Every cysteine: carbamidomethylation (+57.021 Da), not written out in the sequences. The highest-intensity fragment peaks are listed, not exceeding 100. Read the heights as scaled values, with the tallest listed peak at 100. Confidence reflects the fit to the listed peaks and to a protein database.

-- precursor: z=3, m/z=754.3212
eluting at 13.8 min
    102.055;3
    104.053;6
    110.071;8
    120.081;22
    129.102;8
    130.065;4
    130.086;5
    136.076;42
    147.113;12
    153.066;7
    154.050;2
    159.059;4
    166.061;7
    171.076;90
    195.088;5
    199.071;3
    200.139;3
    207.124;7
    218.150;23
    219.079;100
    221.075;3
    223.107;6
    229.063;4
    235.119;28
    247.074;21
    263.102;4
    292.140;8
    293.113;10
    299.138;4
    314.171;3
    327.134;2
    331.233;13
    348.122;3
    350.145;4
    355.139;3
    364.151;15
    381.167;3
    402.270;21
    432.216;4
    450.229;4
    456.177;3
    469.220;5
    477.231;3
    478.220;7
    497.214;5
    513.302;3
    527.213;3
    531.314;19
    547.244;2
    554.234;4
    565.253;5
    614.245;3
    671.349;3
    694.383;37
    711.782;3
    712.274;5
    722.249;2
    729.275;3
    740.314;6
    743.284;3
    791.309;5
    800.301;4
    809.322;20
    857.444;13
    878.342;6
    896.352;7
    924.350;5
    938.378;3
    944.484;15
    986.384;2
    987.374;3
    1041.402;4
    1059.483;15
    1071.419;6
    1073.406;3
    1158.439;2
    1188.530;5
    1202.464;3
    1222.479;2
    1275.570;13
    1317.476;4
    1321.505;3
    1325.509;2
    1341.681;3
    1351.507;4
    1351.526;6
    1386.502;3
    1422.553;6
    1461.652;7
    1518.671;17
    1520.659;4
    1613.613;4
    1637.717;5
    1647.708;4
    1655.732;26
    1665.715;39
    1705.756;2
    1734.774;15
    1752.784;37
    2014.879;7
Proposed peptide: DMFDPHGWSEDSYYEALAK (high, 99%)
Calculated mass: 2259.9419 Da
Matched intensity: 65%
Precursor neutral mass: 2259.942 Da
Order not fixed by the main ion series: D1-M2, F3-D4
What each peak is:
ion	m/z
y1 +K	147.113
y2 +A	218.150
y3 +L	331.233
y4 +A	402.270
y5 +E	531.314
y6 +Y	694.383
y7 +Y	857.444
y10 +EDS	1188.530
y11 +S	1275.570
y12 +W	1461.652
y13 +G	1518.671
y14 +H	1655.732
y15 +P	1752.784
y17 +FD	2014.879
b2 +DM	247.074
b6	743.284
b7 +G	800.301
b8 +W	986.384
b9 +S	1073.406
b10 +E	1202.464
b11 +D	1317.476
y1-H2O	129.102
y1-NH3	130.086
y2-H2O	200.139
y5-H2O	513.302
y14-H2O	1637.717
y15-H2O	1734.774
b2-H2O	229.063
b12-H2O	1386.502
a2	219.079
HG internal	195.088
PH-CO internal	207.124
PH internal	235.119
FD internal	263.102
PHG internal	292.140
YE internal	293.113
YY-CO internal	299.138
EAL internal	314.171
YY internal	327.134
DPH internal	350.145
YEA internal	364.151
HGW internal	381.167
YYE internal	456.177
YEAL internal	477.231
PHGW internal	478.220
FDPH internal	497.214
YYEA internal	527.213
PHGWS internal	565.253
imm(E)	102.055
imm(M)	104.053
imm(H)	110.071
imm(F)	120.081
imm(Y)	136.076

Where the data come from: Proteolytic enzyme: trypsin. The measurements were made on Orbitrap Fusion Lumos.